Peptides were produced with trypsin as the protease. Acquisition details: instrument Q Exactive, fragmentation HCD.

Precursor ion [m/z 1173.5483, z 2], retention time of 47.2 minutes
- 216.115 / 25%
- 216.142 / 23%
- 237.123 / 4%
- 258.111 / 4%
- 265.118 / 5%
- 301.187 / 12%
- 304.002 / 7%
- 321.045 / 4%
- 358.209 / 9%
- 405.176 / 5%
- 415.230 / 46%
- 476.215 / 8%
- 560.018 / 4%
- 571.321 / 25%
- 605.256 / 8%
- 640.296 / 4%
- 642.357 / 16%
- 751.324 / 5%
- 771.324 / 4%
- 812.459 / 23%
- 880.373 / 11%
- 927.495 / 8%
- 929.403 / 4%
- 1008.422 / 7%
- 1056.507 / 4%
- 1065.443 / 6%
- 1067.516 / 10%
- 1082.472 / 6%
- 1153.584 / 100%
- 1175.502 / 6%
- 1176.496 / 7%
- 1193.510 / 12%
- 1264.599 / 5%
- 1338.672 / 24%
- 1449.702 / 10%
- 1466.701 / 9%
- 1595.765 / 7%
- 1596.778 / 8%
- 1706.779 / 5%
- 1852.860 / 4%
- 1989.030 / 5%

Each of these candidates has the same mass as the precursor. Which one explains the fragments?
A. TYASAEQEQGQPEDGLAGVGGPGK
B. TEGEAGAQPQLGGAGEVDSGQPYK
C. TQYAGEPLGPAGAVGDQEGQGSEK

Option A, TYASAEQEQGQPEDGLAGVGGPGK. Matched fragment ions of the b and y series: 17 for A, 1 for B and 0 for C.

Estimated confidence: 99%
Marked peaks: a2 237.123 | internal EQ 258.111 | b2 265.118 | y3 301.187 | y4 358.209 | b4-H2O 405.176 | y5 415.230 | b5-H2O 476.215 | y7 571.321 | b6-H2O 605.256 | y8 642.357 | b7 751.324 | y10 812.459 | b8 880.373 | y11 927.495 | b9 1008.422 | b10 1065.443 | y13 1153.584 | b11-H2O 1175.502 | b11-NH3 1176.496 | b11 1193.510 | y15 1338.672 | y16-NH3 1449.702 | y17 1595.765 | y17 M+1 1596.778 | y18-NH3 1706.779 | y19 1852.860